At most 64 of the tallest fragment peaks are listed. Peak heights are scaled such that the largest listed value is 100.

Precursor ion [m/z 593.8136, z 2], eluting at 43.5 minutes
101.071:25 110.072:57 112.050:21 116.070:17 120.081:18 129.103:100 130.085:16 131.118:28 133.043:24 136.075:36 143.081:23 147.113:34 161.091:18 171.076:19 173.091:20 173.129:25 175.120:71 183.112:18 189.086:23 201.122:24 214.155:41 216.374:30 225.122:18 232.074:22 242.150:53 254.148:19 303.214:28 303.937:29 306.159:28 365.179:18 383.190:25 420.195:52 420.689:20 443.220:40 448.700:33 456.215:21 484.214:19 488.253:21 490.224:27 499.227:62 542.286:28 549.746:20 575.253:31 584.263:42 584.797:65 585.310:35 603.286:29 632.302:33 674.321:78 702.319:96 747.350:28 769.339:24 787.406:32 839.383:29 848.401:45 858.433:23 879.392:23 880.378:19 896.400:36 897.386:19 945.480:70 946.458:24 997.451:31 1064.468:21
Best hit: QLSALADQQGR [secure]
Mods: none
Formula: C48H83N17O18
Monoisotopic mass: 1185.6102 Da
Intensity explained: 23%
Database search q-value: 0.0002
Protein: Envoplakin (Evpl, Q9D952)
Organism: Mus musculus
Measured neutral mass: 1185.613 Da
Ion assignments:
101.07,a1
175.12,y1
214.16,a2
225.12,b2-17
242.15,b2
383.19,b4-17
488.25,y4
603.29,y5
674.32,y6
787.41,y7
858.43,y8
945.48,y9

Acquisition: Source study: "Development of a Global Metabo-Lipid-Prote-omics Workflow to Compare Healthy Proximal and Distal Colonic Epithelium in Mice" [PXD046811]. Species: Mus musculus. The digestion used trypsin. Instrument used: Q Exactive HF-X. Fragmentation used: HCD.